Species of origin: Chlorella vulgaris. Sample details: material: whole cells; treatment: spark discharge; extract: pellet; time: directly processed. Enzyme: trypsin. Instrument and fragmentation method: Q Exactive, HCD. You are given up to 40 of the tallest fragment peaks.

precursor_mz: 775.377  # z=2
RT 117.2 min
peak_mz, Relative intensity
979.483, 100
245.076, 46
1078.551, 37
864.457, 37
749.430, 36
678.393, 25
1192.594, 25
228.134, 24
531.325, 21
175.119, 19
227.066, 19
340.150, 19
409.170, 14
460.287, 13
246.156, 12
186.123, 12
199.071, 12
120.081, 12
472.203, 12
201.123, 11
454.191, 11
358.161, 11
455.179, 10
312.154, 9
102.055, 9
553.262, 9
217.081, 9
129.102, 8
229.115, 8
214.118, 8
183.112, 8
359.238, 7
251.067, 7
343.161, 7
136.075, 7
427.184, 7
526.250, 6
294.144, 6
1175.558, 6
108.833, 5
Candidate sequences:
1) EDLNVDDAFATIAR - near certain
Elemental formula: C66H104N18O25
Theoretical neutral mass: 1548.7420 Da
Share of listed intensity explained: 84%
Bond coverage: 12 of 13
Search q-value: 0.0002
Precursor neutral mass: 1548.739 Da
Peak assignments: [(979.483, "y9"), (245.076, "b2"), (1078.551, "y10"), (864.457, "y8"), (749.430, "y7"), (678.393, "y6"), (1192.594, "y11"), (228.134, "internal-LN"), (531.325, "y5"), (175.119, "y1"), (227.066, "b2-18"), (340.150, "b3-18"), (460.287, "y4"), (246.156, "y2"), (186.123, "internal-NV-28"), (120.081, "imm F"), (472.203, "b4"), (454.191, "b4-18"), (358.161, "b3"), (455.179, "b4-17"), (102.055, "a1"), (553.262, "b5-18"), (217.081, "a2"), (214.118, "internal-NV"), (359.238, "y3"), (343.161, "internal-DLN"), (1175.558, "y11-17")]